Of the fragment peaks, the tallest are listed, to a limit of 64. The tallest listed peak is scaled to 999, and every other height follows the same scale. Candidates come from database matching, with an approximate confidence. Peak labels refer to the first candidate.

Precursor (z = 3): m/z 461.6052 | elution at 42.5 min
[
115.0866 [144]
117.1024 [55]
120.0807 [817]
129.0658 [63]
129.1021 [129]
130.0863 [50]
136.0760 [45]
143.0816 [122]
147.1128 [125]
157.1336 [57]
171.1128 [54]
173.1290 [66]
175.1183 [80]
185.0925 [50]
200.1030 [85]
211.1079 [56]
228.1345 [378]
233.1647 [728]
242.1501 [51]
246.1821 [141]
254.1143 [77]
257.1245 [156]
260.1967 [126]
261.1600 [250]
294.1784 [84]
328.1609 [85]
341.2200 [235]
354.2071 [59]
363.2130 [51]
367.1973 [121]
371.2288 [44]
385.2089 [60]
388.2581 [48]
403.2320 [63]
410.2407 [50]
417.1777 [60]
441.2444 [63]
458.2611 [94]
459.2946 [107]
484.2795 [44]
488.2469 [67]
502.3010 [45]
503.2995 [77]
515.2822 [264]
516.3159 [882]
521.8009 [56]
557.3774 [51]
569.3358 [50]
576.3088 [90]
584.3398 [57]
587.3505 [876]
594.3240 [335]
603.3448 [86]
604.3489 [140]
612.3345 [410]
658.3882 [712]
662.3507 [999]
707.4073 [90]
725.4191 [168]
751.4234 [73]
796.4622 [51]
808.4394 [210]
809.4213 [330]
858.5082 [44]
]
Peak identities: 147.1128 [y1+ +K] | 260.1967 [y2+ +L] | 388.2581 [y3+ +Q] | 459.2946 [y4+ +A] | 516.3159 [y5+ +G] | 587.3505 [y6+ +A] | 294.1784 [y6++] | 658.3882 [y7+ +A] | 858.5082 [y9+ +SL] | 521.8009 [y11++ +PS] | 228.1345 [b2+ +VQ] | 341.2200 [b3+ +L] | 612.3345 [b6+ +PSS] | 725.4191 [b7+ +L] | 796.4622 [b8+ +A] | 129.1021 [y1-H2O+] | 130.0863 [y1-NH3+] | 371.2288 [y3-NH3+] | 569.3358 [y12-H2O++] | 211.1079 [b2-NH3+] | 594.3240 [b6-H2O+] | 707.4073 [b7-H2O+] | 584.3398 [a6+] | 115.0866 [AA-CO internal] | 129.0658 [AG internal] | 143.0816 [AA internal] | 185.0925 [PS internal] | 200.1030 [AQ internal] | 242.1501 [QL internal] | 257.1245 [GAQ internal] | 328.1609 [AGAQ internal] | 385.2089 [LPSS internal]
Leading candidate: VQLPSSLAAGAQLK
Reliability: near certain
Modified residues: none; Molecular formula: C61H107N17O19; Explained intensity: 52%; Cleavages seen: 11 of 13; Precursor neutral mass: 1381.794 Da; Stretches of unproven order: V1-Q2, P4-S5
Looks chimeric with: LFFGPDVK/2 at m/z 461.75, with 246.1821 [y2+] | 261.1600 [b2+] | 458.2611 [y4+] | 515.2822 [y5+] | 662.3507 [y6+] | 809.4213 [y7+]

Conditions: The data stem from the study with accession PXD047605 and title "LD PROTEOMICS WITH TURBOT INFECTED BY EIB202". The sample originates from Scophthalmus maximus. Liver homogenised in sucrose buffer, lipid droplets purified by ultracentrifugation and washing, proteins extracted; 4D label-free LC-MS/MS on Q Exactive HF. Sample details: material: liver lipid droplets; time: 48 hours post-injection; treatment: PBS injection (control). The peptides come from proteins digested with trypsin. Mass spectrometer Q Exactive HF, fragmentation HCD.